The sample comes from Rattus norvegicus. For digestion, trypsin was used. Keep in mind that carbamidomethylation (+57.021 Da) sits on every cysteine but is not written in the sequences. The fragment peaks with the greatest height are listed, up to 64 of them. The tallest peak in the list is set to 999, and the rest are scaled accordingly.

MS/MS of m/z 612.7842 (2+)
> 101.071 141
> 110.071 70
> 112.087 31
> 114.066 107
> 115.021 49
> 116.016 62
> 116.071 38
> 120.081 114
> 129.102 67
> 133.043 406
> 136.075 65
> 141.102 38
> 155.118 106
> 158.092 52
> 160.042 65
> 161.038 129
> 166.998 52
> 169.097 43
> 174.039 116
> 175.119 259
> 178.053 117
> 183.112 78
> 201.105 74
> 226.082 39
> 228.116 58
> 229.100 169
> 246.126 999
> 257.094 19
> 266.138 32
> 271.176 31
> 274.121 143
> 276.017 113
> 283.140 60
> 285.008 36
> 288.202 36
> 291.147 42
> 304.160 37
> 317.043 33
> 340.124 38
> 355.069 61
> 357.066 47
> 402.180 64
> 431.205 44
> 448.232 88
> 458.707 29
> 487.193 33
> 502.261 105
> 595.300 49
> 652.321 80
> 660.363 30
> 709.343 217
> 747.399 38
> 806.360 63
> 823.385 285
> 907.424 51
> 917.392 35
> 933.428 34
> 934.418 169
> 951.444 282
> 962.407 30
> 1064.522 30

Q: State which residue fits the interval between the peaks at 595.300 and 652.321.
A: The separation is 57.021, consistent with glycine (G) at residue mass 57.021.

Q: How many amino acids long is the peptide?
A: Its length is 10 residues.

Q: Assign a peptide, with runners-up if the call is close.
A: CLQNGGFCLR
Confidence: confident

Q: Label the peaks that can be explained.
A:
m/z 246.13: a2
m/z 133.04: a1
m/z 823.39: y7
m/z 951.44: y8
m/z 175.12: y1
m/z 709.34: y6
m/z 934.42: y8-NH3
m/z 274.12: b2
m/z 101.07: Imm-Q
m/z 120.08: Imm-F
m/z 448.23: y3
m/z 652.32: y5
m/z 402.18: b3
m/z 806.36: y7-NH3
m/z 158.09: y1-NH3
m/z 595.30: y4
m/z 431.21: y3-NH3
m/z 288.20: y2
m/z 271.18: y2-NH3
m/z 112.09: Imm-R-NH3
m/z 1064.52: y9

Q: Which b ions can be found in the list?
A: b2 and b3.

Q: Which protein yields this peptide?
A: Beta-defensin 1 (Defb1, O89117), residues 37 to 46.

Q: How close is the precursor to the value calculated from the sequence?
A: With a calculated m/z of 612.7843, the error comes to -0.1 ppm.

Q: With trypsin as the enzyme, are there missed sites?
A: No.